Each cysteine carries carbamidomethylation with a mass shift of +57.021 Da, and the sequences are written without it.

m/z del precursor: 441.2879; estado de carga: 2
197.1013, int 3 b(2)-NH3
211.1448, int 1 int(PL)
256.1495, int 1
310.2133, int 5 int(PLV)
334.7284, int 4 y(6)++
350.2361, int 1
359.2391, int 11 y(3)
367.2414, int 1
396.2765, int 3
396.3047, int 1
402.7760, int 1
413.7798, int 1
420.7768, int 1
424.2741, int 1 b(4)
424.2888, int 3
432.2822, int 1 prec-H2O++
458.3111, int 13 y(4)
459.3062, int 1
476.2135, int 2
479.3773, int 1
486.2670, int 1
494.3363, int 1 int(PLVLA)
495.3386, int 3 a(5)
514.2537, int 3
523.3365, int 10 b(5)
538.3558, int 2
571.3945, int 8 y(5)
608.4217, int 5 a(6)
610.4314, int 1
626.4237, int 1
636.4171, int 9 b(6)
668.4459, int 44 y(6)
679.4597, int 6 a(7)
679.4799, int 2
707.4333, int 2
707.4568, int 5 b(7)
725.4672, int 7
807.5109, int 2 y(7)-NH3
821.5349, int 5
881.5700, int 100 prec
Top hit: GRPLVLAR
Estimated confidence: 0.99
Mods: none | Chemical formula: C39H72N14O9 | Calculated monoisotopic mass: 880.5607 Da | Precursor mass error: +0.7 ppm | Intensity explained: 85% | Bonds covered: 6 of 7 | Protein: Acyl-CoA thioesterase II (CCNA_02557, A0A0H3CCF3) | Organism: Caulobacter vibrioides | Neutral mass: 880.561 Da

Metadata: Sample: Caulobacter vibrioides NA1000. Experimental condition: strain: NA1000; material: whole cells. The sample was digested using trypsin. Recorded on timsTOF Pro.